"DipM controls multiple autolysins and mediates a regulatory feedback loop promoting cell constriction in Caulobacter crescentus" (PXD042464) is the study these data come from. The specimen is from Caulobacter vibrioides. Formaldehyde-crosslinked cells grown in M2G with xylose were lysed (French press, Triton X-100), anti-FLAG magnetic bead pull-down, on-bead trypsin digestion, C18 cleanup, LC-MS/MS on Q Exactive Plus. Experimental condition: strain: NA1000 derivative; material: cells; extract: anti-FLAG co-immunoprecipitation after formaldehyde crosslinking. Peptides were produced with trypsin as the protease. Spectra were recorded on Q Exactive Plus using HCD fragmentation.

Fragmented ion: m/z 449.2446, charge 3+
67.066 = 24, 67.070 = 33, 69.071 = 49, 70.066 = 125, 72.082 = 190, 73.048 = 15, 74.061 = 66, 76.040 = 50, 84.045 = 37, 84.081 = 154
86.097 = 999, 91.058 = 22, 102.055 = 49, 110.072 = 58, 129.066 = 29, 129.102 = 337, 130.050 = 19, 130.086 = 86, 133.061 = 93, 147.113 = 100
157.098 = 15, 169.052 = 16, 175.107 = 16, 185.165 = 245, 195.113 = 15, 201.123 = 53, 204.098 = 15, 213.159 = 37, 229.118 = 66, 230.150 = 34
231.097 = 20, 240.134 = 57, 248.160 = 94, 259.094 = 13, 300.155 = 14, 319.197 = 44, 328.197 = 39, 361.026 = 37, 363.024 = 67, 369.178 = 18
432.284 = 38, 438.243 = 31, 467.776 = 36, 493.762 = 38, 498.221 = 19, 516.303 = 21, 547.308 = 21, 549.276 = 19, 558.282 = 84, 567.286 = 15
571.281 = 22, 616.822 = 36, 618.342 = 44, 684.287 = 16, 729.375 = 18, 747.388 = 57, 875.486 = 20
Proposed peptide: IVEEKEADLATK [99%]
Calculated monoisotopic mass: 1344.7137 Da
Explained intensity: 76%
Backbone bonds with an ion: 10 of 11
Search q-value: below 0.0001
Measured neutral mass: 1344.712 Da
Order not shown by the fragments: none
What each peak is: 72.082 V immonium, 74.061 y1²⁺, 84.045 E-H2O immonium, 84.081 K-NH3 immonium, 86.097 L/I immonium, 102.055 E immonium, 129.102 y1-H2O, 130.086 y1-NH3, 147.113 y1, 185.165 a2, 201.123 int(VE-CO), 213.159 b2, 229.118 int(VE), 230.150 y2-H2O, 231.097 int(EE-CO), 248.160 y2, 259.094 int(EE), 300.155 int(ADL), 319.197 y3, 432.284 y4, 438.243 y8²⁺, 493.762 y9-H2O²⁺, 547.308 y5, 558.282 y10-H2O²⁺, 567.286 y10²⁺, 616.822 y11²⁺, 618.342 y6, 729.375 y7-H2O, 747.388 y7, 875.486 y8